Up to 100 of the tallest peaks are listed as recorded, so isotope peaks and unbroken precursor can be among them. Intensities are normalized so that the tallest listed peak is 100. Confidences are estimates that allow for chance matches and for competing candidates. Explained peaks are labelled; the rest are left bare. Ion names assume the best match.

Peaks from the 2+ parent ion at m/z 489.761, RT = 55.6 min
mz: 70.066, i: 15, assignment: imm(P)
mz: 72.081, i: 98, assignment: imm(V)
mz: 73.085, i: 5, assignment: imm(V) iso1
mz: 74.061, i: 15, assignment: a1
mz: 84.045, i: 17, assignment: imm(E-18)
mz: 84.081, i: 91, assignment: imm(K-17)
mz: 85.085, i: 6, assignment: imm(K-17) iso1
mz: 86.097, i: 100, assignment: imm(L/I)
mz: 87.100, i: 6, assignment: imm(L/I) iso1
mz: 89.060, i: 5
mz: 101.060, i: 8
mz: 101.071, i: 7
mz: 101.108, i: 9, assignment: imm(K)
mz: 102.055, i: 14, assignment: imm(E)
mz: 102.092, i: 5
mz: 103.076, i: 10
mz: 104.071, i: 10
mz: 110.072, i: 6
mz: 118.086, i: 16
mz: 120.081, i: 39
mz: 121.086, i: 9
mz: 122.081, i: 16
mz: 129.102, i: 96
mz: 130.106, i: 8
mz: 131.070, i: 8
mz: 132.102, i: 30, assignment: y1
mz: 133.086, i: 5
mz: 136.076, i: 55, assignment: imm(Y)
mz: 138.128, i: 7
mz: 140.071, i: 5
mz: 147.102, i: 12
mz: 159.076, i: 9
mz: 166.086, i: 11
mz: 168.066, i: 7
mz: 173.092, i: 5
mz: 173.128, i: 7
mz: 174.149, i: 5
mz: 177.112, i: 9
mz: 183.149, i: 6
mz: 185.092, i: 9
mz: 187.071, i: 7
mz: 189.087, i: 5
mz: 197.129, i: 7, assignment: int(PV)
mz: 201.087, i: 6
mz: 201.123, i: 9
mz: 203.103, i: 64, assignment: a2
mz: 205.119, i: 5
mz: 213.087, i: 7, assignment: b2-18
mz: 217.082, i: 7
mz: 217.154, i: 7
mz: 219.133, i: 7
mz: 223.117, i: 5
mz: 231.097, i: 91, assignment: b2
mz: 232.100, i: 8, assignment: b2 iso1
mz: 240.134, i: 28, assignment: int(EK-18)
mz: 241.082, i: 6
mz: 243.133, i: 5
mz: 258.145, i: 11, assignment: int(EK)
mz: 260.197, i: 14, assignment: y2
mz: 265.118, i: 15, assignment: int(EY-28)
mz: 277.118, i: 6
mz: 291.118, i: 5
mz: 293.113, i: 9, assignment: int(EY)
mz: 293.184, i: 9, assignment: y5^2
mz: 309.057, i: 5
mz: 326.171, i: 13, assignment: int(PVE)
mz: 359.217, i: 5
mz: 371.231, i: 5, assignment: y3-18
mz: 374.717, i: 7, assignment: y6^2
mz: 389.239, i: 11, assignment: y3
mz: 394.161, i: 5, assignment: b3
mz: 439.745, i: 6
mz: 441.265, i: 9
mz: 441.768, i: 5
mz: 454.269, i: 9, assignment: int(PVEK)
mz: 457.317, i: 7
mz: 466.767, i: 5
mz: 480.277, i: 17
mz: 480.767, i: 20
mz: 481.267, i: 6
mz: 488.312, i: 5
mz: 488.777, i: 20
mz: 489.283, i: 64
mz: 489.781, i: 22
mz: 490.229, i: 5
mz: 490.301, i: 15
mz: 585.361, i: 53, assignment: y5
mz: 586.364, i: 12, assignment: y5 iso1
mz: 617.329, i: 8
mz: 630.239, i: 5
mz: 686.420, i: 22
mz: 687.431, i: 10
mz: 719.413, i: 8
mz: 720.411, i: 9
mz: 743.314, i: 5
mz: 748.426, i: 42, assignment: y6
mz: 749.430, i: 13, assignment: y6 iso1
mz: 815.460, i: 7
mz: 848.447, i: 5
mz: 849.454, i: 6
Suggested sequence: TEYPVEKL, almost certain
Matched intensity: 55% | Cleavages seen: 5 of 7 | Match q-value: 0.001 | Protein: Medium-chain specific acyl-CoA dehydrogenase, mitochondrial (ACADM, P11310) | Location: 383-390 | Taxon: Homo sapiens | Measured neutral mass: 977.507 Da | Order not shown by the fragments: T1-E2, P4-V5

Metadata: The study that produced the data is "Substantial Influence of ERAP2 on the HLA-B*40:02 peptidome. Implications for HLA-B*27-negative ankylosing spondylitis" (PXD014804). The sample analysed here came from Homo sapiens. The sample: strain: HMy2.C1R transfected with HLA-B*40:02; material: B lymphoblastoid cells; extract: HLA class I-bound peptides (W6/32 immunoaffinity, acid elution). There was no protease digestion in this experiment. Measured on Q Exactive (HCD).